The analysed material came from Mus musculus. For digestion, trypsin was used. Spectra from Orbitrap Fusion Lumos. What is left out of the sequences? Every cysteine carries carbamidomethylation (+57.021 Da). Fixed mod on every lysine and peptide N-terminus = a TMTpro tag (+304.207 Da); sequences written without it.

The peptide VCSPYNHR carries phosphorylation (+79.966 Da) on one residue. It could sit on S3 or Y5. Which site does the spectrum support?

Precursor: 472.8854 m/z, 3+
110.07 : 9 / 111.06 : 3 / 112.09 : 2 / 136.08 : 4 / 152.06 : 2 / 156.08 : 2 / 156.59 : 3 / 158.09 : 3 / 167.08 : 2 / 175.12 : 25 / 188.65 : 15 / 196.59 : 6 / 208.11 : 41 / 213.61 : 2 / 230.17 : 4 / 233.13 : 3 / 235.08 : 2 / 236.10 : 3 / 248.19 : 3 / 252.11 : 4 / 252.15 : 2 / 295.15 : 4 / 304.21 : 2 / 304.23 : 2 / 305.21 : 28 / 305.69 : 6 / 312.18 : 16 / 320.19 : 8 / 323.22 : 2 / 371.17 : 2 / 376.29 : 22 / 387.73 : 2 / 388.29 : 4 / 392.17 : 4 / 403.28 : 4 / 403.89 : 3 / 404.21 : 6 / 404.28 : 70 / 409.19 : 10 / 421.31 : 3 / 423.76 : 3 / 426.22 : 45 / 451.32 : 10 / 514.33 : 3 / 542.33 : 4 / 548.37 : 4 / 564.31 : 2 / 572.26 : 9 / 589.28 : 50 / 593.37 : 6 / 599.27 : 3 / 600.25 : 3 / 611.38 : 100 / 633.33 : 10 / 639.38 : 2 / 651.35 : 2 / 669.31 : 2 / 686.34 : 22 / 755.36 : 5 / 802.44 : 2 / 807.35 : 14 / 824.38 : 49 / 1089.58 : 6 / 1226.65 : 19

The modification lies on S3, hence VCS[+79.9663]PYNHR. The fragment evidence, y4+ at 589.28 and y5+ at 686.34, agrees with S3 but not with Y5.

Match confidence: confident
Explained peaks:
| m/z | ion |
|---|---|
| 110.07 | imm H |
| 112.09 | imm R-NH3 |
| 136.08 | imm Y |
| 156.59 | y2++ |
| 158.09 | y1-NH3+ |
| 175.12 | y1+ |
| 213.61 | y3++ |
| 252.11 | int. NH |
| 305.21 | cleaved tag |
| 312.18 | y2+ |
| 376.29 | a1+ |
| 404.28 | b1+ |
| 409.19 | y3-NH3+ |
| 426.22 | y3+ |
| 564.31 | b2+ |
| 572.26 | y4-NH3+ |
| 589.28 | y4+ |
| 633.33 | b3-H3PO4+ |
| 669.31 | y5-NH3+ |
| 686.34 | y5+ |
| 755.36 | y6-H3PO4+ |